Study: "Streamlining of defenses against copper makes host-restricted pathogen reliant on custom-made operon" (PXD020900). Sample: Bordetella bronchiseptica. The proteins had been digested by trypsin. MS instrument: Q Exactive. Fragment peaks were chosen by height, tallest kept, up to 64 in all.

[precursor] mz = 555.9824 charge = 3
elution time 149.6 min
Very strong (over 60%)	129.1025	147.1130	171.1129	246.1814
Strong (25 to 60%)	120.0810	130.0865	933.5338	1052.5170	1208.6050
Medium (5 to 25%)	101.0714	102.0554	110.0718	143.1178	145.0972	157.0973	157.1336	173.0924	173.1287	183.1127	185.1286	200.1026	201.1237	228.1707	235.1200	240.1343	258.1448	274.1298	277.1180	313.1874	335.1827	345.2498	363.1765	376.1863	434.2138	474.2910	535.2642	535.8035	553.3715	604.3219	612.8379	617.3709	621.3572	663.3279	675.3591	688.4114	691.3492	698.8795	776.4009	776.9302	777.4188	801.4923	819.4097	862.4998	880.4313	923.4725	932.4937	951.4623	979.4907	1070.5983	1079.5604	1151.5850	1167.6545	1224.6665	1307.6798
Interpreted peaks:
147.1130: y1 +K
246.1814: y2 +V
345.2498: y3 +V
173.1287: y3^2+
474.2910: y4 +E
621.3572: y5 +F
862.4998: y7 +QI
933.5338: y8 +A
1070.5983: y9 +H
535.8035: y9^2+
1167.6545: y10 +P
1224.6665: y11 +G
612.8379: y11^2+
698.8795: y13^2+ +TA
776.9302: y15^2+ +GV
171.1129: b2 +IG
932.4937: b10
129.1025: y1-H2O
130.0865: y1-NH3
228.1707: y2-H2O
604.3219: y11-NH3^2+
143.1178: a2
145.0972: internal-TA-CO
157.0973: internal-GV
173.0924: internal-TA
183.1127: internal-VT-H2O
200.1026: internal-AQ
201.1237: internal-VT
235.1200: internal-PH
240.1343: internal-GVT-H2O
258.1448: internal-GVT
277.1180: internal-FE
313.1874: internal-AQI
363.1765: internal-AGPH
376.1863: internal-FEV
434.2138: internal-PHAQ
101.0714: immonium Q
102.0554: immonium E
110.0718: immonium H
120.0810: immonium F
Assignment: IGVTAGPHAQIFEVVK
Estimated confidence: secure
Modifications: none
Precursor error: +0.2 ppm
Bond coverage: 14 of 15
Species: Bordetella bronchiseptica
Observed mass: 1664.925 Da
Residues whose order the peaks leave open: T4-A5